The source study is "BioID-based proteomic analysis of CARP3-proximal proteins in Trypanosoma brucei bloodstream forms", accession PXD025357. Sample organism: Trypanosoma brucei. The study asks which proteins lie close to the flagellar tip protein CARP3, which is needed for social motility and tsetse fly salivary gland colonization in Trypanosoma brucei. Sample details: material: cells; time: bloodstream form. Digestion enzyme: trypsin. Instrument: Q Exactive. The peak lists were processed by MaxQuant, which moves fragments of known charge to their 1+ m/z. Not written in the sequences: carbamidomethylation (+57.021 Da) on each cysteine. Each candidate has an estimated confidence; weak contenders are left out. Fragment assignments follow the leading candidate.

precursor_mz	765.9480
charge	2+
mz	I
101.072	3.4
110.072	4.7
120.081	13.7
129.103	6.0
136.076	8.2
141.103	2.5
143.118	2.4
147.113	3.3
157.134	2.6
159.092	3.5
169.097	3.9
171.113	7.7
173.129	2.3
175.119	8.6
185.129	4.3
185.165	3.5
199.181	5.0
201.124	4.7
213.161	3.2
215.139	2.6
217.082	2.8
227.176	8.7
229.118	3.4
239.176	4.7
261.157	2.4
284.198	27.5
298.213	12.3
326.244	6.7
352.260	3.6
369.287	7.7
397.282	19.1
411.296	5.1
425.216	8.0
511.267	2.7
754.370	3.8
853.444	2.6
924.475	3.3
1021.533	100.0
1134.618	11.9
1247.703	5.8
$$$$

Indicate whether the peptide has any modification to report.
No, there is none to report.

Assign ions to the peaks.
175.119 -> y1+, 425.216 -> y3+, 754.370 -> y6+, 853.444 -> y7+, 924.475 -> y8+, 1021.533 -> y9+, 511.267 -> y9++, 1134.618 -> y10+, 1247.703 -> y11+, 171.113 -> b2+, 284.198 -> b3+, 397.282 -> b4+, 143.118 -> a2+, 369.287 -> a4+, 141.103 -> internal-PA-CO, 157.134 -> internal-AI-CO, 169.097 -> internal-PA, 173.129 -> internal-VT-CO, 185.129 -> internal-AI, 199.181 -> internal-IL-CO, 201.124 -> internal-VT, 215.139 -> internal-TL, 227.176 -> internal-IL, 229.118 -> internal-LD, 298.213 -> internal-AIL, 411.296 -> internal-AILL, 136.076 -> imm. Y

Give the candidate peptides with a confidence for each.
* VAILLPAVTLDSYR, secure, 99%